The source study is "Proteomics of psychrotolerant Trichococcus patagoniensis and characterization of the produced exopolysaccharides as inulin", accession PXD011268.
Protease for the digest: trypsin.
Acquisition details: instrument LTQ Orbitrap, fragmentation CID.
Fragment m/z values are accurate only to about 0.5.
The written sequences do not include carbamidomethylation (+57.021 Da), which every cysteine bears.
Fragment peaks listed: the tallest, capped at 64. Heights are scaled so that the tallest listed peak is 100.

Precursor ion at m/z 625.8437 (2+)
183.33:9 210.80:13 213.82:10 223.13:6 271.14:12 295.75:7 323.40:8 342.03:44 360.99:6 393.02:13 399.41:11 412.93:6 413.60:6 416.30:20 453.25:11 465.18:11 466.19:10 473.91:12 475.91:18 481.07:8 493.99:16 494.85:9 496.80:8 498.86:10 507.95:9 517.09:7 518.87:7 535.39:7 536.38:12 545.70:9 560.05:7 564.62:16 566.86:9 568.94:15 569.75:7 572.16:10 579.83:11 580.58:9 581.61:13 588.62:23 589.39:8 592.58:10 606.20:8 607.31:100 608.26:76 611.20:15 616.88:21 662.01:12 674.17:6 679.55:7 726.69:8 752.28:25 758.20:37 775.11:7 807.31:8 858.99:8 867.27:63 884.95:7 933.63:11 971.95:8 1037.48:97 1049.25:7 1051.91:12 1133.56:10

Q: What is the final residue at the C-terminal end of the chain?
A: It is arginine (R).

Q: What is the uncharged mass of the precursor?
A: 1249.673 Da, from (m/z − 1.00728) × 2.

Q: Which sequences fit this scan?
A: NVGLDYLTLSR
Probability: 99%

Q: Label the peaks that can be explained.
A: {"y4": 475.91, "y6": 752.28, "y7": 867.27, "y9": 1037.48, "y10^2": 568.94, "b2": 213.82, "b3": 271.14, "b6": 662.01, "b7": 775.11, "y5-17": 572.16, "b5-18": 481.07, "b7-17": 758.20, "precursor-18^2": 616.88}

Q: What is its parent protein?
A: UvrABC system protein A (uvrA, A0A2T5IMH8), residues 472 to 482.

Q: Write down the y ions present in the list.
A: y4, y6, y7, y9 and y10.